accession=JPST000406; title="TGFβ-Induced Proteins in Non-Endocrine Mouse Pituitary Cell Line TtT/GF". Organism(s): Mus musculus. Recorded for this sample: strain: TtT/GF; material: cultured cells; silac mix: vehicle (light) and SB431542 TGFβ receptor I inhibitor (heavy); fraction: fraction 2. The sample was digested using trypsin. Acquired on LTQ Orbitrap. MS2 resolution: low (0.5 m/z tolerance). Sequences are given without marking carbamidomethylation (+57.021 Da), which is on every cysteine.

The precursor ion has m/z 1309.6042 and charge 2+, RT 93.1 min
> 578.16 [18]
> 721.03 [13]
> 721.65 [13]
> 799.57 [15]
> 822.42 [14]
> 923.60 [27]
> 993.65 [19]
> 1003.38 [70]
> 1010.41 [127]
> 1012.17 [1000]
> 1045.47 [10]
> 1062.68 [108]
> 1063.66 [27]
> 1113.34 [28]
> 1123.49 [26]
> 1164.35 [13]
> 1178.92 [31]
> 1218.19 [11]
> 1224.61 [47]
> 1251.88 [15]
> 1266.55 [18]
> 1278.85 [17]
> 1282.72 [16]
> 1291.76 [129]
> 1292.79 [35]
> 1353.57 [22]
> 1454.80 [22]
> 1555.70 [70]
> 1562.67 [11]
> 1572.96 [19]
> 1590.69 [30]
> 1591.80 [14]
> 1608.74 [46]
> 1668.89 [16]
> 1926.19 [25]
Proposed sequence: DFMTTPPCITTETISTTMENSLK
Reliability: 0.99
Calculated mass: 2617.1961 Da; Intensity explained: 77%; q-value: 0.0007; Protein: Band 4.1-like protein 1 (Epb41l1, Q9Z2H5); Location: 737-759; Organism: Mus musculus; Neutral mass: 2617.194 Da; Stretches of unproven order: D1-F2, P6-I9, T17-K23
Assignments: y7 (822.42); y8 (923.60); y9 (1010.41); y18 2+ (1012.17); b9-H2O (1045.47); y19 2+ (1062.68); y20 2+ (1113.34); y10 (1123.49); y21 2+ (1178.92); y11 (1224.61); y12 (1353.57); y13 (1454.80); y14 (1555.70); b14-H2O (1590.69); b14-H2O iso1 (1591.80); b14 (1608.74)